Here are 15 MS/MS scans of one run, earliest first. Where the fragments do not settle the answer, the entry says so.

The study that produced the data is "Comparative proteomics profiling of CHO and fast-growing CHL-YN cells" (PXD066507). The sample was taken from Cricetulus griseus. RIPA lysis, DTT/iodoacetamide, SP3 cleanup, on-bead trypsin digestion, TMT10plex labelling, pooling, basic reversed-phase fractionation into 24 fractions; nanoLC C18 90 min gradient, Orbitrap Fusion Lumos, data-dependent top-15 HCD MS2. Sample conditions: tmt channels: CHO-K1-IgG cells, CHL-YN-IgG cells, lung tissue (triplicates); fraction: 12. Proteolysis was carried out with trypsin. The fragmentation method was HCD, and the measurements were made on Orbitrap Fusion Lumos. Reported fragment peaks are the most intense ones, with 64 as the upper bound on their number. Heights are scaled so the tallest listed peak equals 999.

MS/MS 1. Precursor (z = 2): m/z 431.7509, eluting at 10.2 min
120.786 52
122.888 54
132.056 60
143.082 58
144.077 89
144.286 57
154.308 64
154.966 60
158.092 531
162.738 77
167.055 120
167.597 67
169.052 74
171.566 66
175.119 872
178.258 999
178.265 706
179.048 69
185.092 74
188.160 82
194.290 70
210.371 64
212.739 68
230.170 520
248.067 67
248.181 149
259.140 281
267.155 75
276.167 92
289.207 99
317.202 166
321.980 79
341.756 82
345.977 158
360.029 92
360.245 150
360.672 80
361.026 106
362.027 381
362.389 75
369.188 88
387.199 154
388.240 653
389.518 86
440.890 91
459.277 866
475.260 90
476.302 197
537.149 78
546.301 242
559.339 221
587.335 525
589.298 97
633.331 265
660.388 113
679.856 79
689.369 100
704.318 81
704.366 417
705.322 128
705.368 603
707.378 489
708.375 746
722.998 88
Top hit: unassigned

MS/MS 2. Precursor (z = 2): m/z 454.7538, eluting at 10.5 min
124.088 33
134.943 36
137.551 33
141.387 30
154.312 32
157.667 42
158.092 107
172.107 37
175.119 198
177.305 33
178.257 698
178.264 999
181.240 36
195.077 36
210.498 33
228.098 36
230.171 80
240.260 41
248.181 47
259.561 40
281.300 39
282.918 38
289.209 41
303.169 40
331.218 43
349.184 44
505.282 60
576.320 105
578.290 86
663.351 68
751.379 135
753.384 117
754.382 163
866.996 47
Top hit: [TMT6plex]-TSSASAR
Confidence: 70%
Alternatives: anything else 30%
Peak annotations:
124.088 33 ?
134.943 36 ?
137.551 33 ?
141.387 30 ?
154.312 32 ?
157.667 42 ?
158.092 107 y1-NH3
172.107 37 ?
175.119 198 y1
177.305 33 ?
178.257 698 ?
178.264 999 ?
181.240 36 ?
195.077 36 ?
210.498 33 ?
228.098 36 ?
230.171 80 cleaved tag
240.260 41 ?
248.181 47 ?
259.561 40 ?
281.300 39 ?
282.918 38 ?
289.209 41 ?
303.169 40 ?
331.218 43 b1
349.184 44 ?
505.282 60 b3
576.320 105 b4
578.290 86 y6
663.351 68 b5
751.379 135 ?
753.384 117 ?
754.382 163 ?
866.996 47 ?

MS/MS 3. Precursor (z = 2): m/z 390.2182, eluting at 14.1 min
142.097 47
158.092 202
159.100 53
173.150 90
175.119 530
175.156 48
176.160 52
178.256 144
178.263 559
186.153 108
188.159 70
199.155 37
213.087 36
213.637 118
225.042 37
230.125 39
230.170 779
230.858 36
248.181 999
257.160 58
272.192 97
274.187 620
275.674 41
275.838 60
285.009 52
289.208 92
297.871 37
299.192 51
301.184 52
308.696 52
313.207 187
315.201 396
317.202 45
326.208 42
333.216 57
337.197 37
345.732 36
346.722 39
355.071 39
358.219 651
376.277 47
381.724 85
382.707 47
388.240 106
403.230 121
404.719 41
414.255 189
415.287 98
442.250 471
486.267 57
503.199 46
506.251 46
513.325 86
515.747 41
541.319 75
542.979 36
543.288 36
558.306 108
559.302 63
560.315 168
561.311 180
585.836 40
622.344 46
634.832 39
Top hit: none found

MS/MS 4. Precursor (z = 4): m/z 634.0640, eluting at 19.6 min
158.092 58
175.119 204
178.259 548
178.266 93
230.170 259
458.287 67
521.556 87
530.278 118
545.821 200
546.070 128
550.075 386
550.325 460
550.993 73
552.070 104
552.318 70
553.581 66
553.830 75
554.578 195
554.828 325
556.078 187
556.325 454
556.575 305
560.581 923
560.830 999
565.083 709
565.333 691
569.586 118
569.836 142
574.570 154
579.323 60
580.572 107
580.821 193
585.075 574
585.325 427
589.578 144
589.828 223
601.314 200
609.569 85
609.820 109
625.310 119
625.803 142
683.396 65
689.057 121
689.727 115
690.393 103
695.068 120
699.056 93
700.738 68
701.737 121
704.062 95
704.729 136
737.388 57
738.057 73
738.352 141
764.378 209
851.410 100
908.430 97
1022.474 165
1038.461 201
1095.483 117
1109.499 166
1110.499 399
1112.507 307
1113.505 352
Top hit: unknown

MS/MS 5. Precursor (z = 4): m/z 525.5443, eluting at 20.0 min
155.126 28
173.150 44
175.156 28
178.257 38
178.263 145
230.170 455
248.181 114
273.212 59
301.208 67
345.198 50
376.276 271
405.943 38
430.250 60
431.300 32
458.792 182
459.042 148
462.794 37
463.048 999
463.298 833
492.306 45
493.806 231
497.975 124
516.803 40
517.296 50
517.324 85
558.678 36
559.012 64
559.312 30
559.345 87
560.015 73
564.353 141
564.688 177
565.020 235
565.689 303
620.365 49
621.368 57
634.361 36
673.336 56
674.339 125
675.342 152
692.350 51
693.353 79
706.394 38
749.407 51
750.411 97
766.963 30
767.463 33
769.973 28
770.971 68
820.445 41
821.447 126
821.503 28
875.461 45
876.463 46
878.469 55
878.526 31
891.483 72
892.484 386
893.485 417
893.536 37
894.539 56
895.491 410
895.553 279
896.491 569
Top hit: no peptide assigned

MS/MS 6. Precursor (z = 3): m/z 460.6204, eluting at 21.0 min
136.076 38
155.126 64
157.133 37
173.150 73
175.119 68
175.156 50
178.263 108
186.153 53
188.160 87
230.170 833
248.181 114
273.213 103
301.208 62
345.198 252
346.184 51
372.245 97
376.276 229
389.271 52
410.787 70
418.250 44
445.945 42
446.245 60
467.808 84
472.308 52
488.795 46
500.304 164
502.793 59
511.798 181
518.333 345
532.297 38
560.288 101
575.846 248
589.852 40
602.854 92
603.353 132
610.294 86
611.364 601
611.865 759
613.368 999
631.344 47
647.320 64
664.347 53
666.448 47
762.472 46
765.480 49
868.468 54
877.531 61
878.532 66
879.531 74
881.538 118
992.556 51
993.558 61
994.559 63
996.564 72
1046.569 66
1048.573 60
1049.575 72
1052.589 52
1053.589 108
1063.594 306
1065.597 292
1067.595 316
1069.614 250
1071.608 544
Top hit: no confident match

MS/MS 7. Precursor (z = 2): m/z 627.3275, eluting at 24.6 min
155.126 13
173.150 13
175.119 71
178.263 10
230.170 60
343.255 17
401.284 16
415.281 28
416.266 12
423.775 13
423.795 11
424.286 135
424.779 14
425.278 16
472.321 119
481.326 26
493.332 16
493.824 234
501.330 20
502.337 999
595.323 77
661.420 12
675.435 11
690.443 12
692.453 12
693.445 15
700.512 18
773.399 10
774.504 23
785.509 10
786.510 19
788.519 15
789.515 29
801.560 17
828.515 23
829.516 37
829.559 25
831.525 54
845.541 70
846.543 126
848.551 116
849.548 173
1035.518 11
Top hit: unassigned

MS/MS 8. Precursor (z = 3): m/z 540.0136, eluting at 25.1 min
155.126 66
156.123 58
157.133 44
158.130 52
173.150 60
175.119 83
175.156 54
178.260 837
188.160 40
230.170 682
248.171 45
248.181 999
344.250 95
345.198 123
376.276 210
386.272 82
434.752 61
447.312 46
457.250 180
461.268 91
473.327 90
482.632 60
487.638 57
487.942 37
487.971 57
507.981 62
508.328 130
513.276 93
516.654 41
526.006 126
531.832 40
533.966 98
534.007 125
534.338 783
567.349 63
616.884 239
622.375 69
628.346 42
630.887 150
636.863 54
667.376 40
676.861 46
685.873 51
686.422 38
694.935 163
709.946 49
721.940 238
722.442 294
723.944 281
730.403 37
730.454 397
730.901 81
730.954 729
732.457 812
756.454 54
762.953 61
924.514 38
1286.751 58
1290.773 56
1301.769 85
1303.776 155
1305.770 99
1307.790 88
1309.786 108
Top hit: [TMT6plex]-RVAAEEK[TMT6plex]K[TMT6plex]
Confidence: 75%
Alternatives: anything else 25%
Peak annotations:
155.126 66 ?
156.123 58 ?
157.133 44 ?
158.130 52 ?
173.150 60 ?
175.119 83 ?
175.156 54 ?
178.260 837 ?
188.160 40 ?
230.170 682 cleaved tag
248.171 45 ?
248.181 999 ?
344.250 95 ?
345.198 123 ?
376.276 210 y1
386.272 82 b1
434.752 61 ?
447.312 46 ?
457.250 180 ?
461.268 91 ?
473.327 90 ?
482.632 60 ?
487.638 57 ?
487.942 37 ?
487.971 57 ?
507.981 62 ?
508.328 130 ?
513.276 93 ?
516.654 41 ?
526.006 126 ?
531.832 40 y5++
533.966 98 ?
534.007 125 prec-H2O+++
534.338 783 prec-NH3+++
567.349 63 y6++
616.884 239 y7++
622.375 69 ?
628.346 42 ?
630.887 150 ?
636.863 54 ?
667.376 40 ?
676.861 46 ?
685.873 51 ?
686.422 38 ?
694.935 163 ?
709.946 49 ?
721.940 238 ?
722.442 294 ?
723.944 281 ?
730.403 37 ?
730.454 397 ?
730.901 81 ?
730.954 729 ?
732.457 812 ?
756.454 54 b5
762.953 61 ?
924.514 38 ?
1286.751 58 ?
1290.773 56 ?
1301.769 85 ?
1303.776 155 ?
1305.770 99 ?
1307.790 88 ?
1309.786 108 ?

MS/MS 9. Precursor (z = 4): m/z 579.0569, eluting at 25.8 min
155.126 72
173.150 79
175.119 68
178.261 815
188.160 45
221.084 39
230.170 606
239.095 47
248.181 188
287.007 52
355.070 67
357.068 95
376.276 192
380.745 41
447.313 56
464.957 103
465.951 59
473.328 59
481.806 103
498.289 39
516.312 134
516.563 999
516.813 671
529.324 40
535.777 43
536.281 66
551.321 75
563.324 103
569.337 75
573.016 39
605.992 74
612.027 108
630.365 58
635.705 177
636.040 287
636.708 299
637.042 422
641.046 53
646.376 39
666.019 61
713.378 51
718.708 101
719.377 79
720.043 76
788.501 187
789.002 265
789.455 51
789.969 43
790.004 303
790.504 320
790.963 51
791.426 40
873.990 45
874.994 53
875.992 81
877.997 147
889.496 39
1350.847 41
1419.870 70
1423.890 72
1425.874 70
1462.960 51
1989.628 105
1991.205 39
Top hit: unassigned

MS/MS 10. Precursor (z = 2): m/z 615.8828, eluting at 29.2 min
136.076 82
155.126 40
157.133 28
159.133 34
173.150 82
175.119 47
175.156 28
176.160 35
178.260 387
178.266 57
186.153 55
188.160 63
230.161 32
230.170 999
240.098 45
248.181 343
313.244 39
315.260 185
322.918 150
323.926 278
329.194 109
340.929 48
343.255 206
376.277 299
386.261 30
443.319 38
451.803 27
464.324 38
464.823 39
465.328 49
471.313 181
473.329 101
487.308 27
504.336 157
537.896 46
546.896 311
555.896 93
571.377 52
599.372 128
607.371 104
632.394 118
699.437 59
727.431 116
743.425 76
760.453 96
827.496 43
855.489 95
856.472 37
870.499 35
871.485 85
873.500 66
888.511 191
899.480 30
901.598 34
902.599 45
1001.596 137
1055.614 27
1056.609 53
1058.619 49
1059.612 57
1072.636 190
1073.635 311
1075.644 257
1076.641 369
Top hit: none found

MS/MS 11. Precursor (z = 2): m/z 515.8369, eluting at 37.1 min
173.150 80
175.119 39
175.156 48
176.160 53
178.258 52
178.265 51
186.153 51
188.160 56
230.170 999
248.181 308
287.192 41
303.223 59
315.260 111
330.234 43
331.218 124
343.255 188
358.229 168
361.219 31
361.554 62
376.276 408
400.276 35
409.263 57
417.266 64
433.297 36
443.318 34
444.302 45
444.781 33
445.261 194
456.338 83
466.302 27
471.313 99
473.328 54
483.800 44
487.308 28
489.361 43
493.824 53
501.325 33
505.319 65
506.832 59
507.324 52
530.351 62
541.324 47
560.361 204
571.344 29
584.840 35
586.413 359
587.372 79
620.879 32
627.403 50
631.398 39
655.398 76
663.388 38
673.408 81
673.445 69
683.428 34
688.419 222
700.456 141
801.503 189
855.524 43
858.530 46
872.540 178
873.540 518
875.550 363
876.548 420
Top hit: unidentified

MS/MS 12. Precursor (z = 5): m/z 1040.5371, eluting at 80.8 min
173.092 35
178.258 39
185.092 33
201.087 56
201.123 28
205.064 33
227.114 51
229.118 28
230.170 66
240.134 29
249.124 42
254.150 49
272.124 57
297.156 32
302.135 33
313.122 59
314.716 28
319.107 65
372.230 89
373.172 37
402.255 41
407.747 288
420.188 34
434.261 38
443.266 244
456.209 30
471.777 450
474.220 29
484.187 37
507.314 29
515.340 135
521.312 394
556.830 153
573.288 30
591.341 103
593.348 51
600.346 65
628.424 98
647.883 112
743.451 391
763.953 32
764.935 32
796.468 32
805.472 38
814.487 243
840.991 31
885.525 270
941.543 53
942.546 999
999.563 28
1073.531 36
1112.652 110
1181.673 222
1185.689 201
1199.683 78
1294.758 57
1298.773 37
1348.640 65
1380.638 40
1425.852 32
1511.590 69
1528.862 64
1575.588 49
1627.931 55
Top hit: not identified

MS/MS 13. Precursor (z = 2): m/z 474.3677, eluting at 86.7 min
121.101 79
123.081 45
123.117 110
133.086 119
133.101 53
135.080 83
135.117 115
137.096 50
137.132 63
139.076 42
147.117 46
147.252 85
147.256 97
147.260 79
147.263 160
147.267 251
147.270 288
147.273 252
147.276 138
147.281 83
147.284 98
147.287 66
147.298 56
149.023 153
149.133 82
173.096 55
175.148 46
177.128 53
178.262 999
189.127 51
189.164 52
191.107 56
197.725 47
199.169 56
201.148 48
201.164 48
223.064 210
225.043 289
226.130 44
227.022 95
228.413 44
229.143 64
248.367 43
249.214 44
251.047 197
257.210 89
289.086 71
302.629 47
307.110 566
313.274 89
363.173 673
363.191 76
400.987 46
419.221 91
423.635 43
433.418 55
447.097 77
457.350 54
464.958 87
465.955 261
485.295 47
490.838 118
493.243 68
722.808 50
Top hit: unidentified

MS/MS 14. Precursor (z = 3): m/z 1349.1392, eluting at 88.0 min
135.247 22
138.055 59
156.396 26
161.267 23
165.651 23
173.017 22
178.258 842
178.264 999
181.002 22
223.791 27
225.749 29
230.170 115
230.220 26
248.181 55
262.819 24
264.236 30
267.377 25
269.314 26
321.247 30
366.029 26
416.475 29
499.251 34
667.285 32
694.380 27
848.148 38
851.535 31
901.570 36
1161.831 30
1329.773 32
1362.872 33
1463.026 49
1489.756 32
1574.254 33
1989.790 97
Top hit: none found

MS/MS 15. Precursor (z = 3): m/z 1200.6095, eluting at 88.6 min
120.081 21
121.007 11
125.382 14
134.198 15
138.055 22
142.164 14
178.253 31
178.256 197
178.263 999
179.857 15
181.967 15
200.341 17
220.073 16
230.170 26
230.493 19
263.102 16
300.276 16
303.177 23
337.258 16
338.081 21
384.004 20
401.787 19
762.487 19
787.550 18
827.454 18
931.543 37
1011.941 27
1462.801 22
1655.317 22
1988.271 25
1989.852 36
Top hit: unassigned